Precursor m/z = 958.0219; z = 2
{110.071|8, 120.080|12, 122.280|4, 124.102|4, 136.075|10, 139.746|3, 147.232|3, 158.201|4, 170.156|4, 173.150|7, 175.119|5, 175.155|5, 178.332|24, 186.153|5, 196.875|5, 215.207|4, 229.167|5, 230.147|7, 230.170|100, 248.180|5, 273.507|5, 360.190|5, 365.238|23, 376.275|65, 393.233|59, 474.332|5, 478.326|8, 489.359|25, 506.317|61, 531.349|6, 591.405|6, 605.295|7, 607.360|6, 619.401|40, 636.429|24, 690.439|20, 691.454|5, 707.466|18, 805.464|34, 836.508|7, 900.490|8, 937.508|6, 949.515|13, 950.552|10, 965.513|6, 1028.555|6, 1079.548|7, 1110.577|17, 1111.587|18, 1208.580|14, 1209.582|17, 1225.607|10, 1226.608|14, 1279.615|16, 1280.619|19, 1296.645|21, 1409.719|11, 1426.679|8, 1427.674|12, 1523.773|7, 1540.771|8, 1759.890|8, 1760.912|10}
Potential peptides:
1) (tmt)-YLLADC(cam)NEAFIK(tmt), high
PTMs: a TMT 6/10/11-plex tag on the N-terminus, carbamidomethylation on C6 and a TMT 6/10/11-plex tag on K12
Precursor error: -1.8 ppm
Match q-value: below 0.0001
Protein: Double-strand-break repair protein rad21 homolog (RAD21, O60216)
Position in protein: 73-84
Taxon: Homo sapiens
Neutral mass: 1914.029 Da
Residues whose order the peaks leave open: none
Interpreted peaks:
230.170 → intact tag
376.275 → y1
506.317 → b2
393.233 → b1
619.401 → b3
805.464 → b5
489.359 → y2
636.429 → y3
365.238 → a1
1296.645 → y9
690.439 → b4
1280.619 → b9 M+1
707.466 → y4
1111.587 → y7 M+1
1209.582 → b8 M+1
1110.577 → y7
1279.615 → b9
1208.580 → b8
1226.608 → y8 M+1
949.515 → precursor-NH3 2+
120.080 → F immonium
1427.674 → b10 M+1
1409.719 → y10
1225.607 → y8
136.075 → Y immonium
950.552 → y6
478.326 → a2
1426.679 → b10
836.508 → y5
1079.548 → b7
591.405 → a3

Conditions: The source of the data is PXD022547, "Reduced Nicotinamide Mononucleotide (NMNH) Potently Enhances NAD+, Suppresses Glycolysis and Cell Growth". Material from Homo sapiens was analysed. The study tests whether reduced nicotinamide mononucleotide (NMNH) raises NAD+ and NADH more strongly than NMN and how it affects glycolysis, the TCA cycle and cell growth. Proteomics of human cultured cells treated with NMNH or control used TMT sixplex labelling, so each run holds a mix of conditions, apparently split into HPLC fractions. Conditions of this sample: material: cultured cells. Protein digestion was performed with trypsin. Instrument: Orbitrap Fusion Lumos, HCD.